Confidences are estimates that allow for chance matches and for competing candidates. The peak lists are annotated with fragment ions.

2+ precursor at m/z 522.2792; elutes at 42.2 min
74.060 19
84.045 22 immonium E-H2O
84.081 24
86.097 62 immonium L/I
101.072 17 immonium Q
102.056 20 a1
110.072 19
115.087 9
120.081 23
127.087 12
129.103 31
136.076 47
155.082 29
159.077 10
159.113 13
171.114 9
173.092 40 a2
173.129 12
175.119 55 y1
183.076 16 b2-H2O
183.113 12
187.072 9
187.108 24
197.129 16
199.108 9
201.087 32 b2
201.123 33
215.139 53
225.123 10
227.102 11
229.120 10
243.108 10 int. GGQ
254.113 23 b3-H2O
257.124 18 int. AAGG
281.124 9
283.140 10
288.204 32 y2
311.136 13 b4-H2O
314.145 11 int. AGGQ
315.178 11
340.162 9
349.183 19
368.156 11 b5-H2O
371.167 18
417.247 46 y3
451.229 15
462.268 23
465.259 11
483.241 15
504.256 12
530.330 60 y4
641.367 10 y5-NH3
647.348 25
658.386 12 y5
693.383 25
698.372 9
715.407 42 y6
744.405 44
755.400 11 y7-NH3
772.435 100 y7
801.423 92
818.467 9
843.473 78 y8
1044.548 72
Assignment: EAAGGQIELR, 0.99
Mods: none; Theoretical neutral mass: 1042.5407 Da; Precursor error: +3.0 ppm; Explained intensity: 46%; Protein match: Endonuclease G, mitochondrial (ENDOG, Q14249); Residues: 236-245; Protein's organism: Homo sapiens

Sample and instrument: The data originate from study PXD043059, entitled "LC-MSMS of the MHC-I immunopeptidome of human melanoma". Organism: Homo sapiens. Experimental condition: extract: MHC class I immunoprecipitated peptides. Enzyme field: none; sample not digested. Instrument | orbitrap.